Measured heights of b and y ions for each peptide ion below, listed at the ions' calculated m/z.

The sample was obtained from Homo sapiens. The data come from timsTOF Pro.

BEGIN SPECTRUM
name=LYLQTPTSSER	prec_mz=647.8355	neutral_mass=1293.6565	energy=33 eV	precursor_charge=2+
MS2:
    277.1547 ... 76.0 b2
    478.2256 ... 100.0 y4
    676.3260 ... 38.8 y6
    777.3737 ... 54.2 y7
    905.4323 ... 38.8 y8
END SPECTRUM

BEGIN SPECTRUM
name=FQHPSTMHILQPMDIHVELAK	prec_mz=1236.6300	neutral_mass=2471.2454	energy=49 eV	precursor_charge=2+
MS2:
    413.1932 ... 60.9 b3
    696.4039 ... 100.0 y6
    809.4880 ... 68.7 y7
    1152.6082 ... 73.9 y10
    1280.6667 ... 43.5 y11
    1643.8938 ... 48.7 y14
END SPECTRUM

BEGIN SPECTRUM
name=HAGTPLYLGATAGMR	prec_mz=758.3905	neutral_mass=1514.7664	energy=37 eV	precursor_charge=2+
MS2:
    577.3093 ... 9.3 b6
    663.3243 ... 52.3 y7
    740.3726 ... 100.0 b7
    776.4083 ... 98.1 y8
    910.4781 ... 88.8 b9
    939.4717 ... 32.7 y9
    1149.6085 ... 59.8 y11
    1250.6561 ... 41.1 y12
    1307.6776 ... 49.5 y13
END SPECTRUM

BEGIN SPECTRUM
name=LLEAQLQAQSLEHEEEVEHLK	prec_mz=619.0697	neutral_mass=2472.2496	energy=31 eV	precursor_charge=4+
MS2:
    377.7083 ... 87.9 y6++
    427.2551 ... 43.6 b4
    526.2984 ... 30.6 y4
    555.3137 ... 100.0 b5
    575.2804 ... 68.6 y9++
    625.3668 ... 61.3 y5
    739.8597 ... 81.4 y12++
    754.4094 ... 43.6 y6
    839.4076 ... 65.3 y14++
    959.9789 ... 74.2 y16++
    1149.5535 ... 81.4 y9
END SPECTRUM

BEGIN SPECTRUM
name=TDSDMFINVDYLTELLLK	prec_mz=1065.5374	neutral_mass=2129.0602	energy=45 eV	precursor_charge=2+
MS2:
    419.1409 ... 75.0 b4
    550.1813 ... 90.4 b5
    615.4076 ... 58.8 y5
    697.2498 ... 100.0 b6
    716.4553 ... 46.3 y6
    810.3339 ... 49.3 b7
    829.5393 ... 93.4 y7
    924.3768 ... 57.4 b8
    992.6027 ... 58.8 y8
    1107.6296 ... 39.7 y9
    1206.6980 ... 80.1 y10
    1320.7410 ... 82.4 y11
    1433.8250 ... 55.9 y12
END SPECTRUM

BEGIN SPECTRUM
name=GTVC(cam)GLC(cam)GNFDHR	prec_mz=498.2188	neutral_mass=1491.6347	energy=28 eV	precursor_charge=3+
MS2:
    312.1779 ... 56.8 y2
    373.1725 ... 17.2 y6++
    418.1755 ... 11.6 b4
    427.2048 ... 6.3 y3
    453.1878 ... 27.1 y7++
    509.7298 ... 18.6 y8++
    538.2405 ... 29.5 y9++
    574.2732 ... 30.6 y4
    588.2810 ... 25.6 b6
    618.2559 ... 45.9 y10++
    667.7900 ... 35.7 y11++
    688.3162 ... 20.6 y5
    745.3376 ... 100.0 y6
    905.3683 ... 83.5 y7
    919.3760 ... 6.6 b9
    1018.4523 ... 10.9 y8
    1075.4738 ... 35.8 y9
    1235.5044 ... 9.6 y10
END SPECTRUM

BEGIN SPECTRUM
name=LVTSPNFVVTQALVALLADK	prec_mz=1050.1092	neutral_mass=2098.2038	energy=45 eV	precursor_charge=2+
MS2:
    333.1768 ... 61.2 y3
    401.2395 ... 100.0 b4
    446.2609 ... 44.9 y4
    559.3450 ... 89.8 y5
    612.3351 ... 36.7 b6
    630.3821 ... 63.3 y6
    729.4505 ... 50.3 y7
    759.4036 ... 69.4 b7
    842.5346 ... 66.0 y8
    858.4720 ... 71.4 b8
    913.5717 ... 6.8 y9
    957.5404 ... 35.4 b9
    1041.6302 ... 49.0 y10
    1058.5880 ... 29.2 b10
    1142.6780 ... 77.5 y11
    1241.7463 ... 46.9 y12
    1340.8148 ... 13.6 y13
END SPECTRUM

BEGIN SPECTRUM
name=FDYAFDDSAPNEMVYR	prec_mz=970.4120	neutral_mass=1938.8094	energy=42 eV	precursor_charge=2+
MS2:
    426.1660 ... 100.0 b3
    437.2507 ... 56.0 y3
    497.2031 ... 42.4 b4
    568.2912 ... 27.6 y4
    644.2715 ... 30.9 b5
    759.2985 ... 38.3 b6
    874.3254 ... 25.1 b7
    908.4294 ... 58.0 y7
    961.3574 ... 3.7 b8
    979.4666 ... 9.1 y8
    1032.3945 ... 32.5 b9
    1066.4987 ... 16.5 y9
    1181.5255 ... 13.2 y10
    1296.5525 ... 4.1 y11
    1372.5328 ... 28.8 b12
    1443.6208 ... 45.7 y12
    1514.6581 ... 31.7 y13
END SPECTRUM

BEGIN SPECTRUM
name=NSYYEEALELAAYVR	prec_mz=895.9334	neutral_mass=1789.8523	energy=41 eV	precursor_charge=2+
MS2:
    365.1456 ... 100.0 b3
    437.2507 ... 73.2 y3
    508.2878 ... 70.6 y4
    528.2089 ... 51.6 b4
    579.3250 ... 30.7 y5
    657.2515 ... 19.0 b5
    692.4090 ... 46.4 y6
    786.2941 ... 55.6 b6
    821.4516 ... 37.9 y7
    934.5356 ... 68.6 y8
    970.4153 ... 58.2 b8
    1005.5728 ... 6.5 y9
    1099.4579 ... 39.9 b9
    1134.6154 ... 26.1 y10
    1263.6580 ... 65.4 y11
    1354.6161 ... 16.3 b12
    1426.7213 ... 14.4 y12
    1589.7845 ... 56.9 y13
END SPECTRUM

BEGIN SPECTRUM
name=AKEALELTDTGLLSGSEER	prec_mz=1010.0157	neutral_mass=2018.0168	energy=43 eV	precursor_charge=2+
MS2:
    329.1819 ... 56.3 b3
    400.2191 ... 42.7 b4
    577.2576 ... 43.6 y5
    664.2897 ... 73.6 y6
    777.3737 ... 62.7 y7
    856.4775 ... 62.7 b8
    947.4792 ... 90.9 y9
    971.5044 ... 63.6 b9
    1163.5538 ... 18.2 y11
    1264.6016 ... 69.1 y12
    1377.6857 ... 100.0 y13
    1506.7281 ... 74.6 y14
END SPECTRUM